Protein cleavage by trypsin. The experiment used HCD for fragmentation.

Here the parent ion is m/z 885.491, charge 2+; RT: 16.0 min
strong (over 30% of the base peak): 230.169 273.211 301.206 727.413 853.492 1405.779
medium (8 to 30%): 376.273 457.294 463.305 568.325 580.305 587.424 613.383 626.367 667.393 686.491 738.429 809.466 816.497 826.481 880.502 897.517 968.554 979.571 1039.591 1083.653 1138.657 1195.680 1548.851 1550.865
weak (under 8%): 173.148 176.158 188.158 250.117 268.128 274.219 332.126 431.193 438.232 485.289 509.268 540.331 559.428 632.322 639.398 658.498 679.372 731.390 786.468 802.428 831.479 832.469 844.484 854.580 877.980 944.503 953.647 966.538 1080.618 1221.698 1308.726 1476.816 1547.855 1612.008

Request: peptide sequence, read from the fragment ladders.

Precursor at m/z 885.491 and 2+, hence neutral mass 1768.967 Da.

y ladder, read from the C-terminal end, beginning with water plus a proton (19.018):
y1 376.273: +357.255 = K(+229.16)
y2 463.305: +87.032 = S
y3 626.367: +163.062 = Y
y4 727.413: +101.046 = T
y5 826.481: +99.068 = V
y6 897.517: +71.036 = A
y7 968.554: +71.037 = A
y8 1039.591: +71.037 = A
y9 1138.657: +99.066 = V
End of the y ladder to MH+: 631.32 = an unread stretch

For the b series, read from the N-terminus and start from a proton (1.007):
b1 301.206: +300.199 = A with the terminal +229.16
b3 485.289: +184.083 = tentatively P + S, order unknown
b4 632.322: +147.033 = M(+15.99)
b5 731.390: +99.068 = V
b6 802.428: +71.038 = A
b8 944.503: +142.075 = possibly A + A

Sequence with mass gaps: [TMT6plex]-A<gap 184.083>M[Oxidation]VAAAVTYSK[TMT6plex].

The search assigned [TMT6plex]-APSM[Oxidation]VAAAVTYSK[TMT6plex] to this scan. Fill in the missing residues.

184.083: PS, 184.085 by calculation
Whole peptide: calculated 1768.980 Da, measured 1768.967.

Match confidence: 0.98
Fragment ions: 230.169 = cleaved tag; 273.211 = a1; 301.206 = b1; 332.126 = int PSM[Oxidation]; 376.273 = y1; 431.193 = int PSM[Oxidation]V; 457.294 = a3; 463.305 = y2; 485.289 = b3; 568.325 = b4-CH4SO; 626.367 = y3; 632.322 = b4; 667.393 = b5-CH4SO; 727.413 = y4; 731.390 = b5; 738.429 = b6-CH4SO; 802.428 = b6; 809.466 = b7-CH4SO; 826.481 = y5; 853.492 = p-CH4SO^2+; 880.502 = b8-CH4SO; 897.517 = y6; 944.503 = b8; 968.554 = y7; 979.571 = b9-CH4SO; 1039.591 = y8; 1080.618 = b10-CH4SO; 1138.657 = y9; 1221.698 = y10-CH4SO; 1308.726 = y11-CH4SO; 1405.779 = y12-CH4SO